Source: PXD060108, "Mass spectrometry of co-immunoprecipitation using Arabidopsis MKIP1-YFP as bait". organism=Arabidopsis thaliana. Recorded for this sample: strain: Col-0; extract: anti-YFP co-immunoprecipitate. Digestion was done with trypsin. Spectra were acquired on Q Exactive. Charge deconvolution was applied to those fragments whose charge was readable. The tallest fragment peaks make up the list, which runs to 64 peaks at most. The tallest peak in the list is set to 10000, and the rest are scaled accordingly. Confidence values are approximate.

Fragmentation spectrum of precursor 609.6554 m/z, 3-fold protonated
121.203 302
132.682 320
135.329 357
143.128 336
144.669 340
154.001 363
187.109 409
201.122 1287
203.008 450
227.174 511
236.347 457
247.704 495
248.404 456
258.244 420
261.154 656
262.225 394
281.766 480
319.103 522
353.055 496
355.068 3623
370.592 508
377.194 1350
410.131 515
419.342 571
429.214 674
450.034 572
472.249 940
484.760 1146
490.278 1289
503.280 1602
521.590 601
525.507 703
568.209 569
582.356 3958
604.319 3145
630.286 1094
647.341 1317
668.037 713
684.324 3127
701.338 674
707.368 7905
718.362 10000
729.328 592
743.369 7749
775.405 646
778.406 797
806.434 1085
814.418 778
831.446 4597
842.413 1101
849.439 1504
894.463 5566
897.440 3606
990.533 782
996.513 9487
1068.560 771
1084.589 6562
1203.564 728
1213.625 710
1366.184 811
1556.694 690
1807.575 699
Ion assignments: 718.362 [y6], 996.513 [b9], 743.369 [b6], 1084.589 [y10], 831.446 [y7], 897.440 [b8], 604.319 [y5], 377.194 [y3], 490.278 [y4], 201.122 [b2], 814.418 [y7-NH3], 1213.625 [y11], 701.338 [y6-NH3]
First choice: LSYLHEPGVLNNLAMR
How sure: firm
Also possible: nothing close
Elemental formula: C81H131N23O23S
Precursor error: -3.6 ppm
Explained intensity: 49%
Cleavages seen: 9 of 15
Stretches of unproven order: L1-S2, Y3-H5, P7-G8, A14-R16